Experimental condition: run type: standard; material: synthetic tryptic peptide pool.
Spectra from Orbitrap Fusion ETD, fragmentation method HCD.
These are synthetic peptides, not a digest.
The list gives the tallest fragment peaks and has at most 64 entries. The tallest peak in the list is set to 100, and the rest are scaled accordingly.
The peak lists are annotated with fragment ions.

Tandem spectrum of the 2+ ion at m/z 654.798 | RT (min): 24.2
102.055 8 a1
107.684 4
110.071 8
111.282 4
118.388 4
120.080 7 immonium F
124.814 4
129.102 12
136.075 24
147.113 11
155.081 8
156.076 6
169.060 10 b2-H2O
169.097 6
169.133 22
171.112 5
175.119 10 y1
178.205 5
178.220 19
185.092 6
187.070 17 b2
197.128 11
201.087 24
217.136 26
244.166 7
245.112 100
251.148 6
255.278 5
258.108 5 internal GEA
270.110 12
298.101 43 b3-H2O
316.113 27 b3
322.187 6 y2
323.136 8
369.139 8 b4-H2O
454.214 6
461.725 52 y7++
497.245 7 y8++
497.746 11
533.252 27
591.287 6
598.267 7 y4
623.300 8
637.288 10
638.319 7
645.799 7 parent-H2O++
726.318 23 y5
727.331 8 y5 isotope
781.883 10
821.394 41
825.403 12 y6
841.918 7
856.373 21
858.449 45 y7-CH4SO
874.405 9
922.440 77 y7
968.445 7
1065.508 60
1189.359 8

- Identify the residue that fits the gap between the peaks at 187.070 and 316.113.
  The spacing comes out at 129.043. That corresponds to glutamate (E), residue mass 129.043.

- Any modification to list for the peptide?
  Yes, it has oxidation on M8.

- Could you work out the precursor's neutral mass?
  By the relation M = (m/z − 1.00728) × 2, M is 1307.581 Da.

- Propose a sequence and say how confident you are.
  EGEAPVQM[Oxidation]EFR
Probability correct: 99%

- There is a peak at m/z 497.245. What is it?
  It is y8++ at m/z 497.245: the last 8 residues (APVQMEFR), charge 2+.

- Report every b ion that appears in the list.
  b2 and b3.

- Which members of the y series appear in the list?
  y1, y2, y4, y5, y6, y7 and y8.